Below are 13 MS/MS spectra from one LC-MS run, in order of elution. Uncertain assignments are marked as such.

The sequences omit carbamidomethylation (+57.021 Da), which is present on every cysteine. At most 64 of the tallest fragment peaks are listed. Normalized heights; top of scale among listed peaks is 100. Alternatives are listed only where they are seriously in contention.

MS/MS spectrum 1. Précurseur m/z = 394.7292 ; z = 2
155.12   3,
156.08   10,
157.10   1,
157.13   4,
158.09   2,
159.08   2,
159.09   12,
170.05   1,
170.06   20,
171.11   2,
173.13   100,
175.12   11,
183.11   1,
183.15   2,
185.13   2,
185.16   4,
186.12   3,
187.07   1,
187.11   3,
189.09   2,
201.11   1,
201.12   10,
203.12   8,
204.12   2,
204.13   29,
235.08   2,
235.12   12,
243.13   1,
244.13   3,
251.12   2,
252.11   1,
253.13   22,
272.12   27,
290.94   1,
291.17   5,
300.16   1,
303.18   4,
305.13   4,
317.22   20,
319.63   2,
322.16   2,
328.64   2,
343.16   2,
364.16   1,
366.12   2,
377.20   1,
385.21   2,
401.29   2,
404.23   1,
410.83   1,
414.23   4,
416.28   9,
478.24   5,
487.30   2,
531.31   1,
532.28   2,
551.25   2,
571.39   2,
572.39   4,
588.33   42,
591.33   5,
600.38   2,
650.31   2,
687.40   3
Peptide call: TVGDVLGK, secure
PTMs: none
Interpreted peaks: internal VG 157.10 | internal LG 171.11 | a2 173.13 | b2-H2O 183.11 | y2-H2O 186.12 | y2-NH3 187.11 | b2 201.12 | y2 204.13 | internal VGD 272.12 | y3 317.22 | internal GDVL 385.21 | y4 416.28 | y5 531.31 | y6 588.33 | y7 687.40

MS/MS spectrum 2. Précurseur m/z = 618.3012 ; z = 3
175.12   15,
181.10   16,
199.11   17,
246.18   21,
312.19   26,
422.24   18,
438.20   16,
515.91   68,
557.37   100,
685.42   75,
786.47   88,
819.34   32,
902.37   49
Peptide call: FADHGAGYTM[+15.9949]TGAPTIVK, probable
PTMs: oxidation on M10
Interpreted peaks: internal PT-H2O 181.10 | internal PT 199.11 | y2 246.18 | internal PTI 312.19 | y5 557.37 | y7 685.42 | y8 786.47 | b8 819.34 | b9-H2O 902.37

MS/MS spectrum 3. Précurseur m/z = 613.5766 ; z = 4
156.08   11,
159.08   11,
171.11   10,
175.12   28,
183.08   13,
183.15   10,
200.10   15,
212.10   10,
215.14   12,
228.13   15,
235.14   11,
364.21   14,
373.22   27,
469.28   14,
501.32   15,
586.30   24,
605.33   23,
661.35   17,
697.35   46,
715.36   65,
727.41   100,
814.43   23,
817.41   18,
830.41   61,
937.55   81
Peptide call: KAEVDATVASAAQGNTPLPEKPTR, probable
PTMs: none
Interpreted peaks: internal AS 159.08 | y1 175.12 | internal AQ 200.10 | y6++ 364.21 | y3 373.22 | y8++ 469.28 | y4 501.32 | y11++ 605.33 | b7-H2O 697.35 | b7 715.36 | y6 727.41 | b8 814.43 | y8 937.55

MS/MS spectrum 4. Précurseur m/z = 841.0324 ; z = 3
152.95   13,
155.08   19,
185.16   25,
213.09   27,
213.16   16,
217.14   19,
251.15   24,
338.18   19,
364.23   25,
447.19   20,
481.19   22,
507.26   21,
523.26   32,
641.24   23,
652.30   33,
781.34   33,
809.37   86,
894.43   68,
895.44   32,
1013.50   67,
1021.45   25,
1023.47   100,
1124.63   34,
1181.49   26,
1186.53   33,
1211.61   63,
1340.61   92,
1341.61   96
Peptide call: LHICGNNPDCPGYEIEEGQYR, secure
PTMs: only the fixed ones
Interpreted peaks: internal PG 155.08 | internal PD 213.09 | b2 251.15 | y2 338.18 | b3 364.23 | internal PGYE 447.19 | y4 523.26 | y5 652.30 | y6 781.34 | b7 809.37 | y7 894.43 | b9 1021.45 | y8 1023.47 | b10 1181.49 | y9 1186.53 | y11 1340.61 | y11 iso1 1341.61

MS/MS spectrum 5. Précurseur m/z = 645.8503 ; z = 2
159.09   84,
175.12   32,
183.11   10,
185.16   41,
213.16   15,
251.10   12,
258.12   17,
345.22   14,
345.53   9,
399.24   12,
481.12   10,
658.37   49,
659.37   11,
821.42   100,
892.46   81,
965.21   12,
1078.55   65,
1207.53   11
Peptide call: VIWAYGQQGLR, secure
PTMs: none
Interpreted peaks: imm. W 159.09 | y1 175.12 | a2 185.16 | b2 213.16 | internal WA 258.12 | y3 345.22 | b3 399.24 | y7 821.42 | y8 892.46 | y9 1078.55

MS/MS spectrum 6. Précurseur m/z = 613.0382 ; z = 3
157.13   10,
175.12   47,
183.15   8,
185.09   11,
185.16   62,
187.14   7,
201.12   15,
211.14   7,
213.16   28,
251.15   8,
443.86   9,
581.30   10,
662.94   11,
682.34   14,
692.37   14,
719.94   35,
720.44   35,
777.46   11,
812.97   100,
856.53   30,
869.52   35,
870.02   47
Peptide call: VLADDRLVVGGVNLIKR, probable
PTMs: none
Interpreted peaks: y1 175.12 | a2 185.16 | b2 213.16 | y13++ 719.94 | y13++ iso1 720.44 | y14++ 777.46 | y15++ 812.97 | y8 856.53 | y16++ 869.52 | y16++ iso1 870.02

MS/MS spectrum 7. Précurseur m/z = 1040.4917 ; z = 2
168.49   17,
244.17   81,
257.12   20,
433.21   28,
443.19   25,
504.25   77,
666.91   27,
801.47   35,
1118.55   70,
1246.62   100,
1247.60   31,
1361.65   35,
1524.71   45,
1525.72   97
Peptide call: ADQQLYDGAGEMALIASNGR, probable
PTMs: none
Interpreted peaks: internal QQ 257.12 | y4 433.21 | b4 443.19 | y5 504.25 | y8 801.47 | y11 1118.55 | y13 1246.62 | y14 1361.65 | y15 1524.71

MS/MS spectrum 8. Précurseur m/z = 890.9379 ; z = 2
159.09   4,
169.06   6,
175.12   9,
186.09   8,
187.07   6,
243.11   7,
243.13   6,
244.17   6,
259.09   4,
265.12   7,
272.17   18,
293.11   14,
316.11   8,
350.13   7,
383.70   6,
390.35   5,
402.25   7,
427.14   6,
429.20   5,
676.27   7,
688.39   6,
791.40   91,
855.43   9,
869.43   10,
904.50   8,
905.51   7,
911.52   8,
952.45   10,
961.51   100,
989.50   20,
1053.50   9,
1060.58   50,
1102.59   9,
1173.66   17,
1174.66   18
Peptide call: YEGEELVGLPSSTIMR, probable
PTMs: none
Interpreted peaks: internal EG-H2O 169.06 | y1 175.12 | internal EG 187.07 | internal EL 243.13 | internal EE 259.09 | a2 265.12 | b2 293.11 | internal EGE 316.11 | b3 350.13 | internal GEEL 429.20 | y7 791.40 | y8 904.50 | y9 961.51 | y10 1060.58 | y11 1173.66 | y11 iso1 1174.66

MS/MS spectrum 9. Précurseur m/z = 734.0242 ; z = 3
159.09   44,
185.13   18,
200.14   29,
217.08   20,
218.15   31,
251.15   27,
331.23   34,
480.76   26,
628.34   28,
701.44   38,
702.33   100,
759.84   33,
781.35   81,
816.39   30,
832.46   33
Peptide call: LHGTQDEIDTEEMWALIAK, probable
PTMs: none
Interpreted peaks: imm. W 159.09 | internal AL 185.13 | y2-H2O 200.14 | internal DT 217.08 | y2 218.15 | b2 251.15 | y3 331.23 | y6 701.44 | b7 781.35 | y7 832.46

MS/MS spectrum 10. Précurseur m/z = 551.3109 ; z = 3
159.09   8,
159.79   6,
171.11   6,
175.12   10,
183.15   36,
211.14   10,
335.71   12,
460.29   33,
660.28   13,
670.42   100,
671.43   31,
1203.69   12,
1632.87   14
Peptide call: QAWSDAPLLPIATLR, uncertain
Interpreted peaks: imm. W 159.09 | y1 175.12 | internal PL-CO 183.15 | internal PL 211.14 | y6++ 335.71 | y4 460.29 | y6 670.42

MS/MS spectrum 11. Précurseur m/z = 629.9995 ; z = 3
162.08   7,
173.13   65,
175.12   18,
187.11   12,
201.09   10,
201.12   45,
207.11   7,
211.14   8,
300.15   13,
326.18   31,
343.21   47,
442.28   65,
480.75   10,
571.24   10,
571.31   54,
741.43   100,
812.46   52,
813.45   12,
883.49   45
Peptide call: SLSFGELAEAAAGLEVPAR, probable
PTMs: none
Interpreted peaks: a2 173.13 | y1 175.12 | internal AE 201.09 | b2 201.12 | internal GEL 300.15 | y3-NH3 326.18 | y3 343.21 | y4 442.28 | y5 571.31 | y7 741.43 | y8 812.46 | y9 883.49

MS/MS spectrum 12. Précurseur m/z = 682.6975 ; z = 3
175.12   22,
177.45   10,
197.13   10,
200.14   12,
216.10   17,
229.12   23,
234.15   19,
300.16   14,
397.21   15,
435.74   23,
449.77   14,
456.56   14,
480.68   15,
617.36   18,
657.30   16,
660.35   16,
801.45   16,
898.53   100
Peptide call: EEVLDAISGYAPALDLTLR, uncertain
Interpreted peaks: y1 175.12 | internal EV 229.12 | internal PALD 397.21 | y8++ 449.77 | y5 617.36 | b6 657.30 | y8 898.53

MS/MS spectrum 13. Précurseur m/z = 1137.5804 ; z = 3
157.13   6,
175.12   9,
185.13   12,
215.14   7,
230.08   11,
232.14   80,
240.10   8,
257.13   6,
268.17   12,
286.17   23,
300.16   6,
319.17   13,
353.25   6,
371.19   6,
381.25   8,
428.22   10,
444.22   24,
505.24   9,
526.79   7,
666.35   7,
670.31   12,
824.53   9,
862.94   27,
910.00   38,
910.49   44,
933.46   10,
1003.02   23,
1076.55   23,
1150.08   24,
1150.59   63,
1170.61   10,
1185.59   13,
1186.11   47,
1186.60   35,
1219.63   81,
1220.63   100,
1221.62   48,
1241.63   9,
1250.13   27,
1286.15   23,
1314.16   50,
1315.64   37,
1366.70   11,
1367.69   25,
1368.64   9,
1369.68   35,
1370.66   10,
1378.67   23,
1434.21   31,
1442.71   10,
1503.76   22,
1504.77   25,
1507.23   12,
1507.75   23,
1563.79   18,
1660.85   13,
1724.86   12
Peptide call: LATLEQQGAEAFFGEPALQLEDILRPEPDGR, probable
PTMs: none
Interpreted peaks: a2 157.13 | y1 175.12 | b2 185.13 | y2 232.14 | internal QGA 257.13 | b3-H2O 268.17 | b3 286.17 | internal LEQ 371.19 | b4-H2O 381.25 | y4 444.22 | y9++ 526.79 | y6 670.31 | y16++ 910.00 | y18++ 1003.02 | y19++ 1076.55 | y20++ 1150.08 | y10-NH3 1150.59 | y21++ 1185.59 | b12-H2O 1241.63 | y22++ 1250.13 | y24++ 1314.16 | y25-NH3++ 1369.68

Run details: Species: Pseudomonas aeruginosa PAO1. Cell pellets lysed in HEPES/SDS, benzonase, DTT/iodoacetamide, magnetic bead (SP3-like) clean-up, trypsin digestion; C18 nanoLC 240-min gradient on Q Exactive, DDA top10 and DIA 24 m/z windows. Conditions of this sample: material: cells; medium: M9 minimal medium; time: 16 h (mid-log phase). The peptides come from proteins digested with trypsin. Data acquired on Q Exactive.